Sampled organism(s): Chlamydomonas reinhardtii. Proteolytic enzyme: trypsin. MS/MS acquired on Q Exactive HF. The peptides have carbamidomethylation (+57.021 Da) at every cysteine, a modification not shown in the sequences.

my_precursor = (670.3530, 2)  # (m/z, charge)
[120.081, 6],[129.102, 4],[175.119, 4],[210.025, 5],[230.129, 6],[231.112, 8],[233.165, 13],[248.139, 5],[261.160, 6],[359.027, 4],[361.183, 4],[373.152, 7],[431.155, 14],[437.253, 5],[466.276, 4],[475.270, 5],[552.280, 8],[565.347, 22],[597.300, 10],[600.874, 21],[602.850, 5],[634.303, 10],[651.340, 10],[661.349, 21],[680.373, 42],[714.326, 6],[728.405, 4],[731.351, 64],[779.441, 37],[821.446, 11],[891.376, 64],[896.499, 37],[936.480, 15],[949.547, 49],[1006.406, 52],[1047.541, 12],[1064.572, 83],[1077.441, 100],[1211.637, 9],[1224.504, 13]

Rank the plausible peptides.
1) QFN(deam)GLVDVYRK (99%)

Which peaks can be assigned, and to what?
imm. F (120.081), y1-H2O (129.102), a2 (248.139), b3-H2O (373.152), b4-NH3 (431.155), y3 (466.276), y8++ (475.270), y4 (565.347), b10++ (597.300), prec-H2O++ (661.349), y5 (680.373), y6 (779.441), y8 (949.547), y9-NH3 (1047.541), y9 (1064.572), y10 (1211.637)